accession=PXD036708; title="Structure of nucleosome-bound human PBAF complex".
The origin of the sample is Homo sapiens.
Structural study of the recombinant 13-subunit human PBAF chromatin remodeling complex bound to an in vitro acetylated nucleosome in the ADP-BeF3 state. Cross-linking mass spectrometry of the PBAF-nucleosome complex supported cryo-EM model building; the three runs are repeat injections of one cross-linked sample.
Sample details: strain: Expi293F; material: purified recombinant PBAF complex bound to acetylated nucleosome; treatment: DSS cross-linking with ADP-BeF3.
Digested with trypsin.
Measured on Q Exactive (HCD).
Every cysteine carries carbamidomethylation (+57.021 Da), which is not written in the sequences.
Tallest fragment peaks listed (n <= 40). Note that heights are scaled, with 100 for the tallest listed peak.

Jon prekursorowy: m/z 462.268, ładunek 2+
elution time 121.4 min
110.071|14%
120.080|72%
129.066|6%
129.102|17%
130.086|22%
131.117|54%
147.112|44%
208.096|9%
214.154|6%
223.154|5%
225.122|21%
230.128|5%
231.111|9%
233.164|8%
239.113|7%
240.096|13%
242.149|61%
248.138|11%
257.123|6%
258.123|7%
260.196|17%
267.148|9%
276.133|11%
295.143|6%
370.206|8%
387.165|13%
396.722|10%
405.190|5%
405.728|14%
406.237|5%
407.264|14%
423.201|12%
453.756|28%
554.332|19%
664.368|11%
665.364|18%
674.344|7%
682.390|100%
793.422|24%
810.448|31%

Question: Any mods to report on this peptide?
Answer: No, none.

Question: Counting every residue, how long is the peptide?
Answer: 7 residues long.

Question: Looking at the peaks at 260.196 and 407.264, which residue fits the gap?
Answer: A difference of 147.068 is observed; it matches phenylalanine (F), residue mass 147.068.

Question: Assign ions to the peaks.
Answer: y1 at 147.112; y2 at 260.196; y3 at 407.264; y4 at 554.332; y5 at 682.390; y6 at 810.448; y6++ at 405.728; b2 at 242.149; b3 at 370.206; y1-H2O at 129.102; y1-NH3 at 130.086; y5-NH3 at 665.364; y6-NH3 at 793.422; b2-NH3 at 225.122; a2 at 214.154; prec-NH3++ at 453.756; int. QF-CO at 248.138; int. QQ at 257.123; int. FF-CO at 267.148; int. QF at 276.133; int. FF at 295.143; int. QFF at 423.201; imm(F) at 120.080

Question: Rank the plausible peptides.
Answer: LQQFFIK
Match confidence: very high, 99%
Other contenders: none found

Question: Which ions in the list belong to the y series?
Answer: y1, y2, y3, y4, y5 and y6.